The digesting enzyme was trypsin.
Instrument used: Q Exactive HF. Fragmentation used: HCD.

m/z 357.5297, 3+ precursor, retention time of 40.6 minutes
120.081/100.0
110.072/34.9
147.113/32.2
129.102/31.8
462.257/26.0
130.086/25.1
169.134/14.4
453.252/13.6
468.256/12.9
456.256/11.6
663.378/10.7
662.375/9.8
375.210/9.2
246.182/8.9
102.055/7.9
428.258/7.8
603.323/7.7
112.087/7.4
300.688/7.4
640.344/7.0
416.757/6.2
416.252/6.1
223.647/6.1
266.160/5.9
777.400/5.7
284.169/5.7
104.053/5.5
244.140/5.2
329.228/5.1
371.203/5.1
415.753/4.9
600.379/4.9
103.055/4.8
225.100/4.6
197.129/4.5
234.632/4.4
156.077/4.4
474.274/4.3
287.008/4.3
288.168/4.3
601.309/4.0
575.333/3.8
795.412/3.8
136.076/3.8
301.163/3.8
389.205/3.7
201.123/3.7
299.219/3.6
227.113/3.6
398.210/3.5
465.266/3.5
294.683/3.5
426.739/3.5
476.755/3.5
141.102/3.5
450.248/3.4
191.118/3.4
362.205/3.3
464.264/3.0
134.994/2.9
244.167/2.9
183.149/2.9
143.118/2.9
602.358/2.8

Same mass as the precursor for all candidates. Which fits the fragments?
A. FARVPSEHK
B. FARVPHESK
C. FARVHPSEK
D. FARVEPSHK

D, that is, FARVEPSHK. b and y ions matched in the spectrum: 6 for A, 5 for B, 7 for C and 9 for D.

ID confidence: almost certain, 99%
Identified fragments:
imm F	120.081
imm H	110.072
y1	147.113
y1-H2O	129.102
y8 2+	462.257
y1-NH3	130.086
y8-H2O 2+	453.252
y4	468.256
ARVE internal	456.256
b3	375.210
imm E	102.055
b5	603.323
imm R-NH3	112.087
y2-H2O	266.160
y2	284.169
y3	371.203
SH internal	225.100
y4 2+	234.632
a5	575.333
y7 2+	426.739
y4-H2O	450.248
a2	191.118